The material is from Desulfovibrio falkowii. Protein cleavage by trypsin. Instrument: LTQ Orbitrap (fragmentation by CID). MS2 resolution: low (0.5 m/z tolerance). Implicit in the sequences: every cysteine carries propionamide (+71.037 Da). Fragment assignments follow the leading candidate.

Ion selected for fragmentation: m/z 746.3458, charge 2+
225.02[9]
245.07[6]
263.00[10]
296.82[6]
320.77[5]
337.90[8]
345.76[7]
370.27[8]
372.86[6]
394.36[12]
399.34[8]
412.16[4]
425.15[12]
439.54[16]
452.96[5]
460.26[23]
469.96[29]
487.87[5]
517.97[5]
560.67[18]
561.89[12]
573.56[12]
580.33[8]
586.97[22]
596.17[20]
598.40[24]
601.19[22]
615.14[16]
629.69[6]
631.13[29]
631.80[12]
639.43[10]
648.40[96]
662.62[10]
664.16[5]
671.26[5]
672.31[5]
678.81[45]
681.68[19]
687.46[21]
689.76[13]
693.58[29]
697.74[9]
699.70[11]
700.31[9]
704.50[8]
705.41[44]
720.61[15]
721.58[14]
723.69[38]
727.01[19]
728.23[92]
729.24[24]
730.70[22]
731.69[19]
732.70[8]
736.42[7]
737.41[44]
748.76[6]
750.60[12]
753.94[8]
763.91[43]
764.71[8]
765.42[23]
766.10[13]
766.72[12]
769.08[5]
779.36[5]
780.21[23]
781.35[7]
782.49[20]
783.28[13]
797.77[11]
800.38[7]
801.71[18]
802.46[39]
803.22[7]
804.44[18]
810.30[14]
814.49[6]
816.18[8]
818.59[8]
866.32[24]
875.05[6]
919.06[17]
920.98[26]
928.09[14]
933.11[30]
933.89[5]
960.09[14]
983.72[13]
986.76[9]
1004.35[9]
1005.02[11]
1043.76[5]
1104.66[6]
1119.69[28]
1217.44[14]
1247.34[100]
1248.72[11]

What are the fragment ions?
{"573.56": "y5", "687.46": "y6 +N", "802.46": "y7 +D", "1004.35": "y9 +AM", "1119.69": "y10 +D", "1247.34": "y12 +GA", "245.07": "b2 +LM", "672.31": "b7-H2O", "460.26": "a5", "737.41": "precursor-H2O 2+"}

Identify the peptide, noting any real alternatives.
LMGADAMDNPDTLK, 99%